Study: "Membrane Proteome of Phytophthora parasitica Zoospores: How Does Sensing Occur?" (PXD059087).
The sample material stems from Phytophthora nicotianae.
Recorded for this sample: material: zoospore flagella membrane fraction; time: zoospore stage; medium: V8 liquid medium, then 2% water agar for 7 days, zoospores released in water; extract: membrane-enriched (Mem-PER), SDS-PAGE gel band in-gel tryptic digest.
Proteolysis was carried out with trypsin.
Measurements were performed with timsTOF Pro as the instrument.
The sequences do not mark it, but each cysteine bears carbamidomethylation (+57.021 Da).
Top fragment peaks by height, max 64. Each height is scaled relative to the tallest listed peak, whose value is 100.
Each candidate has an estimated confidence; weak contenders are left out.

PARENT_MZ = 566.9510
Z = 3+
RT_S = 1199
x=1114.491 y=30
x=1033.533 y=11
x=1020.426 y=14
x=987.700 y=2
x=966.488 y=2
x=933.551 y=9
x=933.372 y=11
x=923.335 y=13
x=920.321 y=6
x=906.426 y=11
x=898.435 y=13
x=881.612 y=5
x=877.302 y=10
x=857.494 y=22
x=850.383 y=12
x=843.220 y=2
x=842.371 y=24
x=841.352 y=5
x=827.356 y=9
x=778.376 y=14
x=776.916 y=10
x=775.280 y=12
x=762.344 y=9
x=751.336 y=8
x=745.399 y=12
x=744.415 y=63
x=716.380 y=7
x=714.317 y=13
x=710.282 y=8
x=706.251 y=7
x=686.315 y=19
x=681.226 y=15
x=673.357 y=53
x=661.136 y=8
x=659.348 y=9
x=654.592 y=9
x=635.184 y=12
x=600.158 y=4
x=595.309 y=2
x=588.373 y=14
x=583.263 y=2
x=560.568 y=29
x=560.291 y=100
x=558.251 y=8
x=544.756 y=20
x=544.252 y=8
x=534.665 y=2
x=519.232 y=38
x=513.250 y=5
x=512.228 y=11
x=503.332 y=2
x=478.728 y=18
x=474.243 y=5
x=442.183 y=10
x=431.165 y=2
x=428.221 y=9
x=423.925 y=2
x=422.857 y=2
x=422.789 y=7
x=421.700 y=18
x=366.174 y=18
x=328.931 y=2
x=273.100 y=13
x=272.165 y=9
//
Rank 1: M[+15.9949]IHNAMQLALQQER
Match confidence: 90%
Could also be: n/a
Modifications: oxidation on M1 | Elemental formula: C70H119N23O22S2 | Monoisotopic mass: 1697.8341 Da | Precursor error: -1.7 ppm | Bonds covered: 5 of 13 | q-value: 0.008 | Species: Phytophthora nicotianae | Precursor neutral mass: 1697.831 Da
Fragment ions: 512.228 b4, 583.263 b5, 673.357 y5, 686.315 a6, 714.317 b6, 842.371 b7, 857.494 y7